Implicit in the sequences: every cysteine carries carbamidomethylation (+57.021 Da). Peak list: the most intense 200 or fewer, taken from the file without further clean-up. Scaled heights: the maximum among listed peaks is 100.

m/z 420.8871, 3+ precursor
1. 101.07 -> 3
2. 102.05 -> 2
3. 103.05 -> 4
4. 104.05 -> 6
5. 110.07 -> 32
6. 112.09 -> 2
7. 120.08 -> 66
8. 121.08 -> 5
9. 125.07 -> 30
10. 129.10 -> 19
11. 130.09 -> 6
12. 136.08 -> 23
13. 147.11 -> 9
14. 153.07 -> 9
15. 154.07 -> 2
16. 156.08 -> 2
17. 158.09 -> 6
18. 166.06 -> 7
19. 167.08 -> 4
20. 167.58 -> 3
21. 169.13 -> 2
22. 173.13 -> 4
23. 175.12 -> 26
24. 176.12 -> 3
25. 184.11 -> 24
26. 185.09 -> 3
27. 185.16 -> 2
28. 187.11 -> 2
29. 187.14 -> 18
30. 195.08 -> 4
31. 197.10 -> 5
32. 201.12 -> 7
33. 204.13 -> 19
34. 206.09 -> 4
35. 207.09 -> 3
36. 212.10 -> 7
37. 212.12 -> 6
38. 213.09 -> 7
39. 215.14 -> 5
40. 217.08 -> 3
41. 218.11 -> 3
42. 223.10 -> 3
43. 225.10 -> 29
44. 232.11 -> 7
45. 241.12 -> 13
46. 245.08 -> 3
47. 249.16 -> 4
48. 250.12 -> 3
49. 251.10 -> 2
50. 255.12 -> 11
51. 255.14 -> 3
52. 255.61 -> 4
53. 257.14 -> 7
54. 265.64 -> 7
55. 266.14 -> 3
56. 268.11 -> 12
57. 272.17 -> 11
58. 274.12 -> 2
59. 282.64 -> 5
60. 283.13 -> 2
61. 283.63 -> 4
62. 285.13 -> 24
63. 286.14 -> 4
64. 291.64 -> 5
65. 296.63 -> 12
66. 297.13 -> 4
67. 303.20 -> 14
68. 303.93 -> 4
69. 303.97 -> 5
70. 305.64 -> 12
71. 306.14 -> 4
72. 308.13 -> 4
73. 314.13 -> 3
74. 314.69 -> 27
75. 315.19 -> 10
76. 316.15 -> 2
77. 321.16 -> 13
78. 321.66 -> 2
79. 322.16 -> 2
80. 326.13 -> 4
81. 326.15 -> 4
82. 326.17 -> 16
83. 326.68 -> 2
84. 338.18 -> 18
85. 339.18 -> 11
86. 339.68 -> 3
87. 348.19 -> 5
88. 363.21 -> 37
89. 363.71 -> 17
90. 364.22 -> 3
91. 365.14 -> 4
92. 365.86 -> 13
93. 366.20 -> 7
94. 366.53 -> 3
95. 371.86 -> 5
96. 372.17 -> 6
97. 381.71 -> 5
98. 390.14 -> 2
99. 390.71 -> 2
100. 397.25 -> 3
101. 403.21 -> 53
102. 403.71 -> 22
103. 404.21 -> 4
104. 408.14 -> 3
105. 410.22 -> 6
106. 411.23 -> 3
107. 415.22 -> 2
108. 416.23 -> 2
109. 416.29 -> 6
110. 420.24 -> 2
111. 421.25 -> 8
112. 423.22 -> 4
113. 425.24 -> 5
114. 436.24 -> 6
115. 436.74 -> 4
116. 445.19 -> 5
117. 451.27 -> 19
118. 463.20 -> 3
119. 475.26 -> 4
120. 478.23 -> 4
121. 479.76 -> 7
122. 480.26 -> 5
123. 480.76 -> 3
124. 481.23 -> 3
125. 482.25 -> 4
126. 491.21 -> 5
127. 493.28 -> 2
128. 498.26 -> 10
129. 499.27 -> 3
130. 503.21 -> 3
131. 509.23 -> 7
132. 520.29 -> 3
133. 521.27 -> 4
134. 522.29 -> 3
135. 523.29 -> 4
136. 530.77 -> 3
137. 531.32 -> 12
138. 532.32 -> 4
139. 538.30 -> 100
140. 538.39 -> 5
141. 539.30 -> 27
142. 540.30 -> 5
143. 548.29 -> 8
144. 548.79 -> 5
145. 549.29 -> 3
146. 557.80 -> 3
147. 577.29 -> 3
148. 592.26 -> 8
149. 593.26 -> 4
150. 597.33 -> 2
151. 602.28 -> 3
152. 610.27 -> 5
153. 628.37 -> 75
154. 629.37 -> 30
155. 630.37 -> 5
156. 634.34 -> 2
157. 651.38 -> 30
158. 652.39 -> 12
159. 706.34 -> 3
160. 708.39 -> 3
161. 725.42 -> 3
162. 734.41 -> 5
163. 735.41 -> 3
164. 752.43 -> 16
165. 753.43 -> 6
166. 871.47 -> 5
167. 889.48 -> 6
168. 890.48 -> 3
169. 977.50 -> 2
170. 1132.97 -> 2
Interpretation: FHSHTLSLYR (secure)
Modified residues: none; Formula: C58H85N17O15; Monoisotopic mass: 1259.6411 Da; Protein's organism: Mus musculus; Observed mass: 1259.639 Da; Stretches of unproven order: none
Assignments: 175.12 -> y1 | 338.18 -> y2 | 451.27 -> y3 | 538.30 -> y4 | 651.38 -> y5 | 752.43 -> y6 | 889.48 -> y7 | 371.86 -> y9+++ | 285.13 -> b2 | 372.17 -> b3 | 509.23 -> b4 | 255.12 -> b4++ | 610.27 -> b5 | 305.64 -> b5++ | 158.09 -> y1-NH3 | 321.16 -> y2-NH3 | 520.29 -> y4-H2O | 521.27 -> y4-NH3 | 734.41 -> y6-H2O | 871.47 -> y7-H2O | 436.24 -> y7-H2O++ | 479.76 -> y8-H2O++ | 548.29 -> y9-H2O++ | 491.21 -> b4-H2O | 592.26 -> b5-H2O | 296.63 -> b5-H2O++ | 257.14 -> a2 | 481.23 -> a4 | 173.13 -> internal-LS-CO | 187.14 -> internal-TL-CO | 197.10 -> internal-HS-CO | 201.12 -> internal-LS | 207.09 -> internal-HS-H2O | 215.14 -> internal-TL | 225.10 -> internal-HS | 308.13 -> internal-SHT-H2O | 326.15 -> internal-SHT | 463.20 -> internal-HSHT | 110.07 -> immonium H | 112.09 -> immonium R-NH3 | 120.08 -> immonium F | 136.08 -> immonium Y | 121.08 -> immonium F 13C | 176.12 -> y1 13C | 286.14 -> b2 13C | 297.13 -> b5-H2O++ 13C | 306.14 -> b5++ 13C | 322.16 -> y2-NH3 13C | 436.74 -> y7-H2O++ 13C | 480.26 -> y8-H2O++ 13C | 480.76 -> y8-H2O++ 13C2 | 539.30 -> y4 13C | 540.30 -> y4 13C2 | 548.79 -> y9-H2O++ 13C | 549.29 -> y9-H2O++ 13C2 | 593.26 -> b5-H2O 13C | 652.39 -> y5 13C | 735.41 -> y6-H2O 13C | 753.43 -> y6 13C | 890.48 -> y7 13C

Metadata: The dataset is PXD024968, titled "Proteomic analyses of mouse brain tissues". The specimen is from Mus musculus. Digestion enzyme: trypsin. Spectra from Q Exactive HF, fragmentation method HCD.